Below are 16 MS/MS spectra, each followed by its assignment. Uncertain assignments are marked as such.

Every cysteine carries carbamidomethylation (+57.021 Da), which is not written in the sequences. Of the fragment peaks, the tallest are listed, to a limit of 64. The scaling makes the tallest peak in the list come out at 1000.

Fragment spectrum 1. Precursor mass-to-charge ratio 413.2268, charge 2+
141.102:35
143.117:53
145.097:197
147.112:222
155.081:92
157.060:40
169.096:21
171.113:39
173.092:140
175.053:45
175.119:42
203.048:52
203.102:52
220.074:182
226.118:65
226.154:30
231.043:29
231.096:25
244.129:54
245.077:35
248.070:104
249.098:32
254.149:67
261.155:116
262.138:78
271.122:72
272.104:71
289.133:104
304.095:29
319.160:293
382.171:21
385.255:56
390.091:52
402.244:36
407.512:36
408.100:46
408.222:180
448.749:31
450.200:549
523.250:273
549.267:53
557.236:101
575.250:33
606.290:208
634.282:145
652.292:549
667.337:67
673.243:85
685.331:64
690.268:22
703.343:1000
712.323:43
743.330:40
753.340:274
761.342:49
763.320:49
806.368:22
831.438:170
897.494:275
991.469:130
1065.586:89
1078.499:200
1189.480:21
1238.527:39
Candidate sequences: no reliable match

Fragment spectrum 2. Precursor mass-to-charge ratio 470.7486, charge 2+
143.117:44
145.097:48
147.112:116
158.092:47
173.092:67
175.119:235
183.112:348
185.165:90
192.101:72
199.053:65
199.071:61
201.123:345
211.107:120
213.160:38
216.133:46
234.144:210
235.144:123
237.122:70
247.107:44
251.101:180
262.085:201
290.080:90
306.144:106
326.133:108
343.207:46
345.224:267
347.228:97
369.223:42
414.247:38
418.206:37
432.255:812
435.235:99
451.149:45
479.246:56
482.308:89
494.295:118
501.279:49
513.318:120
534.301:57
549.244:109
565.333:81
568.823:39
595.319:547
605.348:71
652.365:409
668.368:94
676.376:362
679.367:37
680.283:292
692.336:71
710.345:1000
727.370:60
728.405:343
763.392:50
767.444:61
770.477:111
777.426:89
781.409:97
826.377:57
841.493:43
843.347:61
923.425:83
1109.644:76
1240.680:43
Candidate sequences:
- YTAAVPYR (high, 90%)
Cleavages seen: 5 of 7 | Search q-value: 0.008 | Protein: 7-dehydrocholesterol reductase (DHCR7, Q9UBM7) | Protein positions: 462-469 | Organism: Homo sapiens
What each peak is:
y(1): 175.119
y(3): 435.235
y(4): 534.301
y(6): 676.376
y(7): 777.426
y(1)-NH3: 158.092
y(3)-NH3: 418.206
b(2)-H2O: 247.107
a(2): 237.122

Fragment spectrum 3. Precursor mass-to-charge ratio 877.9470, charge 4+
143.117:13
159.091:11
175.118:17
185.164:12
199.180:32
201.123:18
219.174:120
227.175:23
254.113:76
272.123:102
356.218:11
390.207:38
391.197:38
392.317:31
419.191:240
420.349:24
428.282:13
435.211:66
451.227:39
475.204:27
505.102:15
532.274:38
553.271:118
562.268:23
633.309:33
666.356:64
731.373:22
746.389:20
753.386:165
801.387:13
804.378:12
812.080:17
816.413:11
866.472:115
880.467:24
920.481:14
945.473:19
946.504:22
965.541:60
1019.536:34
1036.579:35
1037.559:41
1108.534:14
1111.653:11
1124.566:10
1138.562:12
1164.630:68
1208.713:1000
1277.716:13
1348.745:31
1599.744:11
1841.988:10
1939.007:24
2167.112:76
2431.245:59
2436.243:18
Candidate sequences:
- EKMTQIMFETFNVPAMYVAIQAVLSLYASGR (high, 90%)
Cleavages seen: 13 of 30 | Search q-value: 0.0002
What each peak is:
y(1): 175.118
y(4): 390.207
y(5): 553.271
y(6): 666.356
y(7): 753.386
y(8): 866.472
y(9): 965.541
y(10): 1036.579
y(11): 1164.630
y(12): 1277.716
y(13): 1348.745
b(6): 731.373
b(13): 1599.744
y(10)-NH3: 1019.536
y(18)-H2O²⁺: 946.504
int. PAMYV: 562.268

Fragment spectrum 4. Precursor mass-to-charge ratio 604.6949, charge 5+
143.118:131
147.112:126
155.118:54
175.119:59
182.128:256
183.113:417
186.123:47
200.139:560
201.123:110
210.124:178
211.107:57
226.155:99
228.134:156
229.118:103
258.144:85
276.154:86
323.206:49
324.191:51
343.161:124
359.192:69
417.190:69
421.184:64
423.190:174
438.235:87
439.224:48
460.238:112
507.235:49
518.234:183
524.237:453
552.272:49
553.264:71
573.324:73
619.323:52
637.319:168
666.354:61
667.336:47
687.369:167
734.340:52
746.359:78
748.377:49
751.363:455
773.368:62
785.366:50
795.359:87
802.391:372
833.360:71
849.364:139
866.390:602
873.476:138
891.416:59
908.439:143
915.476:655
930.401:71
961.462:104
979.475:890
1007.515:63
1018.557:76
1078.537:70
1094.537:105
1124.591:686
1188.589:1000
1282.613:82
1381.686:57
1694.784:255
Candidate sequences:
- GLPPAHDPWEPKPDWAHTGSHSSEAGKK (low, 60%)
What each peak is:
y(1): 147.112
y(16): 1694.784
b(6): 573.324
y(5)-NH3²⁺: 258.144
a(2): 143.118

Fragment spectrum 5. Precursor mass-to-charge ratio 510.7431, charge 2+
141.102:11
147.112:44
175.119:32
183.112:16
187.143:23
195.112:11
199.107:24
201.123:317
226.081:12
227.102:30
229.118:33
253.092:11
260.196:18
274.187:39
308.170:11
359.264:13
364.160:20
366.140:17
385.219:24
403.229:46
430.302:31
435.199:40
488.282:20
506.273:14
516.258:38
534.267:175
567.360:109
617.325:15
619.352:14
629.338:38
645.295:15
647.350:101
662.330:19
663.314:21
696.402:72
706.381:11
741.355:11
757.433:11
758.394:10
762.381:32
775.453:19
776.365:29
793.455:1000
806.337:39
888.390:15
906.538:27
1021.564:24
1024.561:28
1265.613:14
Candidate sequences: no reliable match

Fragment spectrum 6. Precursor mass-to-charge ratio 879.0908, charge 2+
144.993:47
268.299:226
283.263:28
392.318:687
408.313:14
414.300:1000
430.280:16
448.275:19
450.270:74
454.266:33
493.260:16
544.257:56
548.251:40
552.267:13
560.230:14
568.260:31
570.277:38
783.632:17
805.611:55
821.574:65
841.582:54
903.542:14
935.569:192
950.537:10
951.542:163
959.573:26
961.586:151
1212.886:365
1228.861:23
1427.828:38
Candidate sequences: no confident match

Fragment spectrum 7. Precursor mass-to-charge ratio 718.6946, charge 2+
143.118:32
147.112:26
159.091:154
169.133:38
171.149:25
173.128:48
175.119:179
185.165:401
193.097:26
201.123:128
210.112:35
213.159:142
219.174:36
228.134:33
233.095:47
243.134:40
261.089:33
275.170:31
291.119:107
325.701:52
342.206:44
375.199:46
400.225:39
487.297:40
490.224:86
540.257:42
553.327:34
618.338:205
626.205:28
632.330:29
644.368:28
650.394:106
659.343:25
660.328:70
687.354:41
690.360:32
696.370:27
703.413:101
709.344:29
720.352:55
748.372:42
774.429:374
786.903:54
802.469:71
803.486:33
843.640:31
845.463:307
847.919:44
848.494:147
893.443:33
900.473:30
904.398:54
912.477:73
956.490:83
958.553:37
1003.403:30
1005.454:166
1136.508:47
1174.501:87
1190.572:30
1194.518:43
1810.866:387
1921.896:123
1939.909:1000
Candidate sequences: none found

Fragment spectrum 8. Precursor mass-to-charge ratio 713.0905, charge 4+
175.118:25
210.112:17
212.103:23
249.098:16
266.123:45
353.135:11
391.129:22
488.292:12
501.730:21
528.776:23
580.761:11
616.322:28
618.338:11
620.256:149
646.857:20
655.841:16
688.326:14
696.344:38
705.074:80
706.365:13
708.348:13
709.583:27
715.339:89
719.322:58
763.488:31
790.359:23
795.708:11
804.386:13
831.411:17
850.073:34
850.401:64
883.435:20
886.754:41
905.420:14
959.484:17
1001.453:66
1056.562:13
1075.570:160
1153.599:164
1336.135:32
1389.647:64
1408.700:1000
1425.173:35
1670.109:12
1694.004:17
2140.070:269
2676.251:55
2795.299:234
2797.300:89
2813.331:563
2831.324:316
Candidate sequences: unassigned

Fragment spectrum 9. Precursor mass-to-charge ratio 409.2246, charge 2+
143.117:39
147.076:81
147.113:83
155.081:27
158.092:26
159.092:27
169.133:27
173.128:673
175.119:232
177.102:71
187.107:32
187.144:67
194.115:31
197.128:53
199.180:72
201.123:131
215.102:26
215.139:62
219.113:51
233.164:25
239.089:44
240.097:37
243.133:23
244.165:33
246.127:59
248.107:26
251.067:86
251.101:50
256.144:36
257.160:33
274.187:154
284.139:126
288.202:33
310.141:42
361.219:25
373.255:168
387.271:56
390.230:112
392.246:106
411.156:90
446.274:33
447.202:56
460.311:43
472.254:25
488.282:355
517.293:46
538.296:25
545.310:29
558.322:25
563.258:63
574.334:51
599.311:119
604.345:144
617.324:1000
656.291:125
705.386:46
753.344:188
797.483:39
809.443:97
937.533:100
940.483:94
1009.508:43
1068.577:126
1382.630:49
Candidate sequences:
- SLEDVVR (high, 90%)
Cleavages seen: 5 of 6 | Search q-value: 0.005
What each peak is:
y(1): 175.119
y(2): 274.187
y(3): 373.255
y(4): 488.282
y(5): 617.324
b(2): 201.123
y(1)-NH3: 158.092
y(2)-NH3: 257.160
y(5)-H2O: 599.311
a(2): 173.128
int. DV-CO: 187.107
int. DV: 215.102
int. LE-CO: 215.139
int. LE: 243.133

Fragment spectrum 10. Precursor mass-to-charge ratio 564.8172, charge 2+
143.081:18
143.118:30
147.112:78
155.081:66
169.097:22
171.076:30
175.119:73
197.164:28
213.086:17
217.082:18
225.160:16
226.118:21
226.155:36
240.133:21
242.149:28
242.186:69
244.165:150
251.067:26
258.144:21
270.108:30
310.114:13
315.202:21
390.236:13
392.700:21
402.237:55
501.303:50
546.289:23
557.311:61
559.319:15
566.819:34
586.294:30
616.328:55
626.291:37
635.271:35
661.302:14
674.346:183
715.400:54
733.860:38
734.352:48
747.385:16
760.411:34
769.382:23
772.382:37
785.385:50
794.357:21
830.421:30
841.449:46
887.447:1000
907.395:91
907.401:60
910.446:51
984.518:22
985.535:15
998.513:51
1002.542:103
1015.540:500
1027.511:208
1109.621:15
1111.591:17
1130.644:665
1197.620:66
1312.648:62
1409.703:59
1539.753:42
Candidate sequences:
- IKGDVDVSAPK (high, 95%)
Cleavages seen: 10 of 10 | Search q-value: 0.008 | Protein: Neuroblast differentiation-associated protein AHNAK (AHNAK, Q09666) | Protein positions: 2326-2336 | Organism: Homo sapiens
What each peak is:
y(1): 147.112
y(2): 244.165
y(3): 315.202
y(4): 402.237
y(5): 501.303
y(6): 616.328
y(7): 715.400
y(8): 830.421
y(9): 887.447
y(10): 1015.540
b(2): 242.186
y(2)-H2O: 226.155
y(5)-H2O²⁺: 242.149
y(10)-NH3: 998.513
b(2)-NH3: 225.160
int. AP: 169.097
int. VSA-H2O: 240.133
int. VSA: 258.144

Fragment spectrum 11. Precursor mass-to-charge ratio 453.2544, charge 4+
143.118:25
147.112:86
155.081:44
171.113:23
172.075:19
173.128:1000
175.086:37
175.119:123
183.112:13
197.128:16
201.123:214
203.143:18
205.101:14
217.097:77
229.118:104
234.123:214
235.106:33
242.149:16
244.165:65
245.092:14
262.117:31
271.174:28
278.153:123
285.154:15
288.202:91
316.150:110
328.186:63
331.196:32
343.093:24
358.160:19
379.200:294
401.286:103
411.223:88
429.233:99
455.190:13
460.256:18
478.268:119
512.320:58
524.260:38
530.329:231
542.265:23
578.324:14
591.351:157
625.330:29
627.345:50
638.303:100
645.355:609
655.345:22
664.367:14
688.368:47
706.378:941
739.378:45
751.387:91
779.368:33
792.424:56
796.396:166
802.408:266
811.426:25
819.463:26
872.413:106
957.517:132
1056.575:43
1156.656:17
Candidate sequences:
- LQLYHVVPSAEELRR (low, 50%)
What each peak is:
y(1): 175.119
y(8): 957.517
y(9): 1056.575
y(10)²⁺: 578.324
b(2): 242.149
b(5): 655.345
b(5)²⁺: 328.186

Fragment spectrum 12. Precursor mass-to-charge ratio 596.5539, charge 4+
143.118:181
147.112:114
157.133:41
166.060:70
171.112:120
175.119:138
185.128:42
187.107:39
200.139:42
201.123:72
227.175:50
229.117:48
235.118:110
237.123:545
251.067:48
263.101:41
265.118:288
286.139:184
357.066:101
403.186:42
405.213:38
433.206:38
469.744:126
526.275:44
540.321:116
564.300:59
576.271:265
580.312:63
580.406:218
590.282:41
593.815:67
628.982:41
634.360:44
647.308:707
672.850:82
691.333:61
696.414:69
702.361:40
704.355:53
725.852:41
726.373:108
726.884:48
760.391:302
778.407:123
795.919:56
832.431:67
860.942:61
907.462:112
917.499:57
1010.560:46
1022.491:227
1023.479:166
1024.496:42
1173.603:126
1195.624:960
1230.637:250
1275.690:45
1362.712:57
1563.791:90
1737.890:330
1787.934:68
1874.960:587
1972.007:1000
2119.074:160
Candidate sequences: not identified

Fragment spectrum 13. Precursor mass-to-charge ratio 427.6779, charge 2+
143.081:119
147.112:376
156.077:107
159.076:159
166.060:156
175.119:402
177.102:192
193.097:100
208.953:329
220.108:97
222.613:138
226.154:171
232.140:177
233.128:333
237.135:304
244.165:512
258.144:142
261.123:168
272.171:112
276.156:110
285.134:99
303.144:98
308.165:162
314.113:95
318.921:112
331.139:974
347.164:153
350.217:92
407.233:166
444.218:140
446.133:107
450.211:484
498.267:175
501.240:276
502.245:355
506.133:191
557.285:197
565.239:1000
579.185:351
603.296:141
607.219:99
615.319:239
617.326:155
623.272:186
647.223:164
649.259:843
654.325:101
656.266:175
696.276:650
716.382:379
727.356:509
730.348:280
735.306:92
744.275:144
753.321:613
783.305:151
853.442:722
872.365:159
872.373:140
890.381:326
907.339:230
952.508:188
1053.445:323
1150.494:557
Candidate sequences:
- ASMDGSMR (high, 90%)
Cleavages seen: 5 of 7 | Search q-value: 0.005 | Protein: Low-density lipoprotein receptor-related protein 2 (LRP2, P98164) | Protein positions: 1582-1589 | Organism: Homo sapiens
What each peak is:
y(1): 175.119
y(4): 450.211
y(5): 565.239
y(6): 696.276
y(7): 783.305
b(2): 159.076

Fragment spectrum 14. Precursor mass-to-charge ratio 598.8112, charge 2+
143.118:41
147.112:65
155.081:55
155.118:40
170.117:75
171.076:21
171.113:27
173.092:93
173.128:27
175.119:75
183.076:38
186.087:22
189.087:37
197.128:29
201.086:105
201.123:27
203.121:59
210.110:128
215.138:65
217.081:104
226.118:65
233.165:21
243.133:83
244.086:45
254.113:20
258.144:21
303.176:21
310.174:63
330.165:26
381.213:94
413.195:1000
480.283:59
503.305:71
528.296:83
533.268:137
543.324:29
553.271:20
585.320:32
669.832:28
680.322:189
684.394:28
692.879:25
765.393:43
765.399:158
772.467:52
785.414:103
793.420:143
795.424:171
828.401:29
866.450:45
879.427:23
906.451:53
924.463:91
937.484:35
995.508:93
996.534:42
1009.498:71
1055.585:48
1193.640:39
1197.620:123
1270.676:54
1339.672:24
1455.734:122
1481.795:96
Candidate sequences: no peptide assigned

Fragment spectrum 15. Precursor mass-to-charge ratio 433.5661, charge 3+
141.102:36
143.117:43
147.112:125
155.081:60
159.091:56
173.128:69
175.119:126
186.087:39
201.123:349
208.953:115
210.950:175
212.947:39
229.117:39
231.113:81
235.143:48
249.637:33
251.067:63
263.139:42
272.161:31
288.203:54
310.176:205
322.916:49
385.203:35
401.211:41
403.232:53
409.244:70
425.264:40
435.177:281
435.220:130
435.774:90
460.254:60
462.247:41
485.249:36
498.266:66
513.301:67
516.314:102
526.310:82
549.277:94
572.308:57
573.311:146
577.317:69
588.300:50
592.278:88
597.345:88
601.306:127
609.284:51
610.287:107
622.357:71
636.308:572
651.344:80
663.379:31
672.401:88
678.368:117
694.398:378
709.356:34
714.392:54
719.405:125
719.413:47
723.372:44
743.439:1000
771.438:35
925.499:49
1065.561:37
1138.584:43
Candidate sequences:
- QFESLPATHIR (high, 90%)
Cleavages seen: 6 of 10 | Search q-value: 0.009 | Protein: Metastasis-associated protein MTA2 (MTA2, O94776) | Protein positions: 93-103 | Organism: Homo sapiens
What each peak is:
y(1): 175.119
y(2): 288.203
y(3): 425.264
y(4): 526.310
y(5): 597.345
y(6): 694.398

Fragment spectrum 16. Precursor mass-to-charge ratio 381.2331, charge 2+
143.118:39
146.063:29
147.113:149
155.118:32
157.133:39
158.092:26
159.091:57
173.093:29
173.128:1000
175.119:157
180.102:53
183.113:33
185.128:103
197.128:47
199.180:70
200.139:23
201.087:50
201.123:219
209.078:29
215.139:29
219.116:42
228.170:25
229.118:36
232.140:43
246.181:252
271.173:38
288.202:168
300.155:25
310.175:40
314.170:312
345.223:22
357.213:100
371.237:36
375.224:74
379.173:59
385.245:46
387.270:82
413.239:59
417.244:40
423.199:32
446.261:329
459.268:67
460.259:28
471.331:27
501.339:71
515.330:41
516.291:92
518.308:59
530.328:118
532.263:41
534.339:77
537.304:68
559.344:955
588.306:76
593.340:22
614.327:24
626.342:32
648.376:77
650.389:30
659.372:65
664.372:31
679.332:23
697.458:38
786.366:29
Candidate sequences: none found

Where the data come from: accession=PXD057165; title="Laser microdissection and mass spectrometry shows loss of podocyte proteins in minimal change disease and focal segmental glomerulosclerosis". Species: Homo sapiens. Proteins were subjected to digestion with trypsin. Measurements were performed with Q Exactive as the instrument.